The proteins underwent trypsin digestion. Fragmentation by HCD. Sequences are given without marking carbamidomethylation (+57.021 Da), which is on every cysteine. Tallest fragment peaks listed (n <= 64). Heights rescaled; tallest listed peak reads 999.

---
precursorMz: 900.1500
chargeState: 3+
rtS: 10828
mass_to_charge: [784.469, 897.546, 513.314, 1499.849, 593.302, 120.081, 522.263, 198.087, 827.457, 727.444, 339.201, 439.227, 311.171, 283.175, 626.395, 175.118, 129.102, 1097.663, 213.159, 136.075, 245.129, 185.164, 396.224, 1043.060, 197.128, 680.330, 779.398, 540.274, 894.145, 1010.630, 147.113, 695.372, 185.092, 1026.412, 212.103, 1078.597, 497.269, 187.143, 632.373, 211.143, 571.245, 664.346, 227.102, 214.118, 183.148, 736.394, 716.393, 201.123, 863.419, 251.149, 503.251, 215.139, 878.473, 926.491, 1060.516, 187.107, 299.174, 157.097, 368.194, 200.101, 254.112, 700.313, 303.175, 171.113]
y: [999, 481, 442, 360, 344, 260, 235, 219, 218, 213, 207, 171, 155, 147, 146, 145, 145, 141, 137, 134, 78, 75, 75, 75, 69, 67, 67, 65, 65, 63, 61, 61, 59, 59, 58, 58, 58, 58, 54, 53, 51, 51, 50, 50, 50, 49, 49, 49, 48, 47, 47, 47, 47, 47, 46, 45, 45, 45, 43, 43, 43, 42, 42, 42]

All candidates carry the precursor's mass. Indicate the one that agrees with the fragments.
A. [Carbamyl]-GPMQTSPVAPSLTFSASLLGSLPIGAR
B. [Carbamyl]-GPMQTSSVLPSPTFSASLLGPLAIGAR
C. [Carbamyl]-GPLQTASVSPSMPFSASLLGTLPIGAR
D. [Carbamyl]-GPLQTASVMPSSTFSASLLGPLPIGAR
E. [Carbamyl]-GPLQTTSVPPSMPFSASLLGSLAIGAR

Pick C, [Carbamyl]-GPLQTASVSPSMPFSASLLGTLPIGAR.

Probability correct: 90%
Fragment ions: y1 +R (175.118) | y3 +GA (303.175) | y5 +PI (513.314) | y6 +L (626.395) | y7 +T (727.444) | y8 +G (784.469) | y9 +L (897.546) | y10 +L (1010.630) | y11 +S (1097.663) | y15 (1499.849) | b2 +[Carbamyl]-GP (198.087) | b3 +L (311.171) | b4 +Q (439.227) | b5 +T (540.274) | b5-H2O (522.263) | b6-H2O (593.302) | b7-H2O (680.330) | b8-H2O (779.398) | a3 (283.175) | precursor-H2O^3+ (894.145) | int(SP-CO) (157.097) | int(LG) (171.113) | int(PL-CO) (183.148) | int(SP) (185.092) | int(SV) (187.107) | int(TL-CO) (187.143) | int(TL-H2O) (197.128) | int(SL) (201.123) | int(PL) (211.143) | int(TL) (215.139) | int(PF) (245.129) | int(PLQ) (339.201) | imm. F (120.081)